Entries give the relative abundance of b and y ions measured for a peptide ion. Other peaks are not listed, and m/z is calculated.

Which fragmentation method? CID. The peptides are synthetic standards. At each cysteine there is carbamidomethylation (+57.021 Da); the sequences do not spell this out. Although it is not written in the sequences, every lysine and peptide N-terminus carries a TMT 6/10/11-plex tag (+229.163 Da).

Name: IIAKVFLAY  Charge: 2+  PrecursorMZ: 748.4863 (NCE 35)
343.2543	100	b1
442.8203	150	b4++
456.3383	60	b2
492.3545	250	b5++
527.3754	30	b3
565.8887	769	b6++
612.3392	20	y5
622.4308	989	b7++
657.9493	999	b8++
884.6334	20	b4
969.5970	40	y6
983.7018	30	b5
1040.6342	80	y7
1130.7701	20	b6
1153.7183	130	y8

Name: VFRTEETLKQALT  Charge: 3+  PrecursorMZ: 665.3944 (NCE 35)
233.1496	53	y2
316.7077	158	b3++
329.2386	210	b1
367.2315	53	b4++
432.2453	578	y4
476.3070	210	b2
496.2741	789	b6++
502.3211	53	y7++
546.7980	263	b7++
566.8424	158	y8++
603.3400	210	b8++
631.3637	947	y9++
632.4081	999	b3
681.8875	105	y10++
759.9381	263	y11++
781.9689	368	b9++
789.5032	421	y5
833.4723	473	y12++
845.9982	631	b10++
862.4984	210	b5
881.5168	789	b11++
902.5872	210	y6
938.0588	158	b12++
991.5410	105	b6
1003.6349	368	y7
1092.5887	53	b7
1132.6775	210	y8
1205.6727	105	b8

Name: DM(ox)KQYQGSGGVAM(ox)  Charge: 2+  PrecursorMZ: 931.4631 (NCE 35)
345.1971	77	b1
594.2552	38	y7
634.8391	58	b6++
663.3499	19	b7++
706.8658	96	b8++
735.3766	58	b9++
763.8873	173	b10++
813.4215	730	b11++
849.4904	999	b3
885.3771	19	y9
977.5490	38	b4
1140.6123	58	b5
1268.6709	77	b6
1517.7290	58	y12

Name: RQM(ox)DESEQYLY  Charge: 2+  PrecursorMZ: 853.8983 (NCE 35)
295.1652	10	y2
386.2713	20	b1
453.2211	20	b5++
496.7371	10	b6++
561.2584	80	b7++
586.2871	20	y4
625.2877	300	b8++
661.3653	110	b3
706.8193	929	b9++
763.3613	999	b10++
776.3922	200	b4
905.4348	50	b5
931.4044	30	y7
992.4669	10	b6
1121.5094	70	b7
1249.5680	70	b8
1412.6313	40	b9

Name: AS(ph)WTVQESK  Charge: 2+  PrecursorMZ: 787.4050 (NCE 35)
301.2073	90	b1
360.7081	20	y4++
376.2757	190	y1
463.3078	400	y2
468.2057	90	b2
592.3503	170	y3
654.2850	60	b3
720.4089	430	y4
755.3327	999	b4
819.4774	270	y5
854.4011	30	b5
920.5250	280	y6
982.4597	70	b6
1106.6044	490	y7
1111.5022	100	b7
1198.5343	30	b8
1273.6027	20	y8